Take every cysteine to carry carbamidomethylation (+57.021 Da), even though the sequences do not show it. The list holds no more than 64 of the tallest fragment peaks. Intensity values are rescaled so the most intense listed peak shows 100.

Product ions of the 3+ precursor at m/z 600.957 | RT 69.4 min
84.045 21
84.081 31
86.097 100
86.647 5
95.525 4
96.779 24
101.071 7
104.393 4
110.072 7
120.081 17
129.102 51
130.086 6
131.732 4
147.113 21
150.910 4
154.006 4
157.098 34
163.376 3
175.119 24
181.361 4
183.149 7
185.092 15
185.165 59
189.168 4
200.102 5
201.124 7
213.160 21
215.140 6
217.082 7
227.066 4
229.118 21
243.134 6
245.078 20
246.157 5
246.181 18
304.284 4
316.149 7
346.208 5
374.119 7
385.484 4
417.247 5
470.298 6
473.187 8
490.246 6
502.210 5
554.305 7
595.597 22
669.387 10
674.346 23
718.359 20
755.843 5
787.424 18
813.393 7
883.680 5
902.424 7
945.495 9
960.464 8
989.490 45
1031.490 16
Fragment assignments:
84.045 imm E-H2O
84.081 imm K-NH3
86.097 imm L/I
101.071 imm Q
110.072 imm H
120.081 imm F
129.102 y_1-H2O
130.086 y_1-NH3
147.113 y_1
157.098 a_2
185.092 b_2
346.208 y_3
374.119 internal-EDE
417.247 y_4
473.187 internal-EDEV
554.305 y_5
813.393 y_7
960.464 y_8
1031.490 y_9
Suggested sequence: SPIEDEVAFCVHAAQK
Est. probability: 99%
PTMs: only the fixed ones
Chemical formula: C78H121N21O26S
Theoretical neutral mass: 1799.8512 Da
Intensity explained: 44%
Backbone bonds with an ion: 8 of 15
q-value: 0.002
Taxon: Bacillus subtilis

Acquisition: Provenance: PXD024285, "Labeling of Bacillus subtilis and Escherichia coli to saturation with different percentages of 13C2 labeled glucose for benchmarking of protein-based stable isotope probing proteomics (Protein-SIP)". Species listed for the study: Escherichia coli and Bacillus subtilis subsp. subtilis 6051-HGW. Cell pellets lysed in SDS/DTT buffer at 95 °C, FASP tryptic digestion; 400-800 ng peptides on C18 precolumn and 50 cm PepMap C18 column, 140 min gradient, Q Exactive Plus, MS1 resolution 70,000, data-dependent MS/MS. Conditions of this sample: strain: ATCC 6051; material: cells; medium: Bacillus minimal medium with glucose; treatment: glucose-2-13C labeling; dose: 0% 13C2 glucose (natural abundance). Proteins were proteolysed with trypsin. Fragment spectra were generated by HCD and measured on Q Exactive Plus.